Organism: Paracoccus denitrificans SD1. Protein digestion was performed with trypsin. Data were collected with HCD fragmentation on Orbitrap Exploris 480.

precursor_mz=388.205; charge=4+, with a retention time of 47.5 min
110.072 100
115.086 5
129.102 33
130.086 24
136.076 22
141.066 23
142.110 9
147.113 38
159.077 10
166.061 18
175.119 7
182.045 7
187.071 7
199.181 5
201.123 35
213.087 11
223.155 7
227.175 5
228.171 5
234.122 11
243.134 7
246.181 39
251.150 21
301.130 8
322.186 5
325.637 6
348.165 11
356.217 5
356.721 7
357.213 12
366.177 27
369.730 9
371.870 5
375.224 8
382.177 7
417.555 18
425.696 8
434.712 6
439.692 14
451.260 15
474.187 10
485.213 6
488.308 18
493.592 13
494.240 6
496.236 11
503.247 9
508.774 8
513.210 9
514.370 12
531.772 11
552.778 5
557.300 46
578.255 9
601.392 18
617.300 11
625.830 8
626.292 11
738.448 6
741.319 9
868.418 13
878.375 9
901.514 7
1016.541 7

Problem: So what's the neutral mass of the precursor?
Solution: In daltons, 1548.791, from (m/z − 1.00728) × 4.

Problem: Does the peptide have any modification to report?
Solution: No, nothing to report.

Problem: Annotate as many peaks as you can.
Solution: 110.072 imm. H, 129.102 y1-H2O, 130.086 y1-NH3, 136.076 imm. Y, 147.113 y1, 159.077 a2, 187.071 b2, 199.181 int. LI-CO, 213.087 int. PD, 223.155 int. IH-CO, 227.175 int. LI, 228.171 y2-H2O, 243.134 int. IE, 246.181 y2, 251.150 int. IH, 301.130 int. YH, 356.217 int. LIE, 357.213 y3-H2O, 366.177 int. DIH, 369.730 y6^2, 371.870 y9^3, 375.224 y3, 417.555 y10^3, 451.260 y7^2, 488.308 y4, 493.592 y12^3, 508.774 y8^2, 513.210 int. HPDY, 557.300 y9^2, 601.392 y5, 625.830 y10^2, 626.292 int. PDYHL, 738.448 y6, 901.514 y7, 1016.541 y8

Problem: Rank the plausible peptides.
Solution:
1) ADIHPDYHLIEVK (very strong, 99%)

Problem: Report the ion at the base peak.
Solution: Ion: imm. H. m/z: 110.072. Corresponds to the immonium ion of histidine.